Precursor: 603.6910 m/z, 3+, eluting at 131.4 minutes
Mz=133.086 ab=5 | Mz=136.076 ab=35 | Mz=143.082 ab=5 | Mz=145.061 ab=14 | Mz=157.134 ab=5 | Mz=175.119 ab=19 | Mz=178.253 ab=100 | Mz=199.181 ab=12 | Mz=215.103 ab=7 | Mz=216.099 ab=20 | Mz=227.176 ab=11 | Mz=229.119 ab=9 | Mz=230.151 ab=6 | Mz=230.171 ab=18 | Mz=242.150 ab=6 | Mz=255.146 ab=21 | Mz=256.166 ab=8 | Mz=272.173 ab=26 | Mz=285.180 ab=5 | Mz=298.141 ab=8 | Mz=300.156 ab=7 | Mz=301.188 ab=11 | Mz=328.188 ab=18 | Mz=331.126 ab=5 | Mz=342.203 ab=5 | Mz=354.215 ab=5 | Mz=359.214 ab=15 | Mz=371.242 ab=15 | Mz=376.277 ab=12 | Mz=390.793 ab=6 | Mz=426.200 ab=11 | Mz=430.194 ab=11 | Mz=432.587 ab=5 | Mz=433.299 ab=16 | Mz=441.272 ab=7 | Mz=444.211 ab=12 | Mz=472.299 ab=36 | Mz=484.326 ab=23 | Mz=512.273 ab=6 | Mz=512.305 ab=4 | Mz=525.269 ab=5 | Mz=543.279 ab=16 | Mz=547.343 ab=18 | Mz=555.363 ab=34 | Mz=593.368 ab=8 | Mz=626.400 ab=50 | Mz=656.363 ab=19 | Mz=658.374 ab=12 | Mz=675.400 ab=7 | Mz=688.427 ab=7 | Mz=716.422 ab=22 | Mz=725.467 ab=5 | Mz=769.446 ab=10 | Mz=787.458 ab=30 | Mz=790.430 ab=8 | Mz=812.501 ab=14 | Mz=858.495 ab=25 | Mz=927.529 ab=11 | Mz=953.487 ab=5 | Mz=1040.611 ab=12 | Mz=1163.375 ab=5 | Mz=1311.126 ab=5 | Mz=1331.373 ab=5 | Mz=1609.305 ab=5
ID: SGAIDVIIIDSVAALVPR
Assignment confidence: 99%
Molecular formula: C81H141N21O25
Calculated mass: 1808.0407 Da
Precursor mass error: +5.8 ppm
Bond coverage: 15 of 17
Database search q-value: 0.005
Organism: Desulfitobacterium hafniense
Order not shown by the fragments: S1-G2, I4-D5
Matched peaks: 626.400 [y6+], 555.363 [y5+], 272.173 [y2+], 484.326 [y4+], 255.146 [y2-NH3+], 216.099 [b3+], 656.363 [b7+], 175.119 [y1+], 328.188 [int(IDV)], 543.279 [b6+], 371.242 [y3+], 812.501 [y8+], 145.061 [b2+], 444.211 [b5+], 1040.611 [y10+], 426.200 [b5-H2O+], 927.529 [y9+], 769.446 [b8+], 256.166 [int(AAL)], 441.272 [int(IDVI)], 300.156 [int(AID)], 242.150 [int(GAI)], 525.269 [b6-H2O+], 342.203 [int(IID)], 725.467 [y7+], 354.215 [y3-NH3+]

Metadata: The sample is from Desulfitobacterium hafniense DCB-2. Sample details: strain: DCB-2; material: cells; extract: OFF-Gel peptide fraction; fraction: 01. Cleaved with trypsin. The fragmentation method was HCD, and the measurements were made on Orbitrap Fusion Lumos.